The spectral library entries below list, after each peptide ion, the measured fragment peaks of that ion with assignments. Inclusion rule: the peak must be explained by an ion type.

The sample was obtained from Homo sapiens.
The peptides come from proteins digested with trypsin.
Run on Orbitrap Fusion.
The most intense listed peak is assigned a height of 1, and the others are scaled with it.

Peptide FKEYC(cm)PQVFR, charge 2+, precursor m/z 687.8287
120.081 : 0.385 F immonium
136.076 : 0.354 Y immonium
175.119 : 0.500 y(1)
276.172 : 0.249 b(2)
614.300 : 0.300 y(9)^2
646.367 : 0.294 y(5)
807.385 : 0.441 y(6)
970.458 : 0.312 y(7)
971.456 : 0.320 y(7) iso1
1099.494 : 1.000 y(8)
ID confidence: 0.99

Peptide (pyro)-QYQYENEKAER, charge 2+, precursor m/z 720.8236
129.113 : 0.086 R immonium
175.119 : 0.369 y(1)
247.109 : 0.355 a(2)
275.105 : 0.263 b(2)
292.129 : 0.169 int(YQ)
304.162 : 0.188 y(2)
375.197 : 0.206 y(3)
403.163 : 1.000 b(3)
503.303 : 0.301 y(4)
566.224 : 0.160 b(4)
574.782 : 0.194 y(9)-H2O^2
575.270 : 0.396 y(9)-NH3^2
632.337 : 0.167 y(5)
712.323 : 0.269 parent-NH3^2
729.353 : 0.193 y(6)-NH3
746.387 : 0.577 y(6)
875.428 : 0.727 y(7)
1038.492 : 0.486 y(8)
ID confidence: 0.99

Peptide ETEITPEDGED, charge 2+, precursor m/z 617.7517
134.045 : 0.364 y(1)
213.088 : 0.284 b(2)-H2O
231.098 : 0.248 b(2)
245.077 : 0.371 y(2)-H2O
302.100 : 0.338 y(3)-H2O
342.131 : 1.000 b(3)-H2O
360.142 : 0.449 b(3)
399.153 : 0.187 int(PEDG)
443.182 : 0.208 int(TPED)
528.197 : 0.511 int(PEDGE)
556.266 : 0.438 b(5)-H2O
574.277 : 0.177 b(5)
643.225 : 0.321 y(6)-H2O
661.237 : 0.983 y(6)
762.285 : 0.256 y(7)
ID confidence: 0.99

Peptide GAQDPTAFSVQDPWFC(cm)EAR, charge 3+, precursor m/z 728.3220
120.081 : 0.227 F immonium
129.066 : 0.087 b(2)
159.092 : 0.135 W immonium
159.113 : 0.089 int(SV-CO)
187.109 : 0.072 int(SV)
244.093 : 0.299 int(QD)
246.156 : 0.115 y(2)
270.147 : 0.090 int(PTA)
284.139 : 0.107 int(PW)
483.713 : 0.166 y(7)^2
536.217 : 0.257 y(4)
641.298 : 0.150 b(7)
683.287 : 0.472 y(5)
788.363 : 0.104 b(8)
869.364 : 0.242 y(6)
966.420 : 1.000 y(7)
1081.441 : 0.212 y(8)
1209.499 : 0.131 y(9)
ID confidence: 0.99